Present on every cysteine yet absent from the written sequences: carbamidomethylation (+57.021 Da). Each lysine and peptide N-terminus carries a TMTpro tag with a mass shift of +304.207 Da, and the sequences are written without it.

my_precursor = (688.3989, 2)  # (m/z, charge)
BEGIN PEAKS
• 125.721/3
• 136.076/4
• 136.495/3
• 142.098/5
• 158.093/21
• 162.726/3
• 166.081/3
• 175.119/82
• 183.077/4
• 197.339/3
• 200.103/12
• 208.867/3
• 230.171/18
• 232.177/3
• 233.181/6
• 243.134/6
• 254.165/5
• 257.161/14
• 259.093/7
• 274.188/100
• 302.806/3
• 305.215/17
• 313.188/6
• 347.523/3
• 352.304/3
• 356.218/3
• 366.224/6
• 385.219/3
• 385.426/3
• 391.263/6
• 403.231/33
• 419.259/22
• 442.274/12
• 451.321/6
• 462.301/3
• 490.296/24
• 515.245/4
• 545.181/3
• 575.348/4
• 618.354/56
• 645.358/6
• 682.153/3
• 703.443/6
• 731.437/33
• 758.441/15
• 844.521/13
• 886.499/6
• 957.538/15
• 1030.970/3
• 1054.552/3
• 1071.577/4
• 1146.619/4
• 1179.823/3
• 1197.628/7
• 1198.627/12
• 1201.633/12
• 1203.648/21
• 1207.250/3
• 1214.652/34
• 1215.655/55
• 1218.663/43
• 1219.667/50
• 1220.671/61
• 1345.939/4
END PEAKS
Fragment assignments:
m/z 158.093: y1-NH3
m/z 175.119: y1
m/z 200.103: int. AQ
m/z 243.134: int. LE
m/z 257.161: y2-NH3
m/z 259.093: int. EE
m/z 274.188: y2
m/z 305.215: tag ion
m/z 313.188: int. AQL
m/z 356.218: int. LLE
m/z 385.219: y3-H2O
m/z 391.263: a1
m/z 403.231: y3
m/z 419.259: b1
m/z 462.301: a2
m/z 490.296: b2
m/z 515.245: y4-NH3
m/z 618.354: b3
m/z 645.358: y5
m/z 703.443: a4
m/z 731.437: b4
m/z 758.441: y6
m/z 844.521: b5
m/z 886.499: y7
m/z 957.538: y8
Suggested sequence: NAQLLEEVR 99%
PTMs: only the fixed ones
Elemental formula: C53[13C]7H103N15[15N]2O19
Error: +3.0 ppm
Share of listed intensity explained: 54%
Backbone bonds with an ion: 8 of 8
Protein: ERC protein 2 (Erc2, Q8K3M6)
Observed mass: 1374.783 Da
Stretches of unproven order: none

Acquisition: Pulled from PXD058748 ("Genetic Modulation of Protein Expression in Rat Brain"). The sample comes from Rattus norvegicus. The sample: material: whole brain. The protease here was trypsin. Acquisition details: instrument Orbitrap Fusion, fragmentation HCD.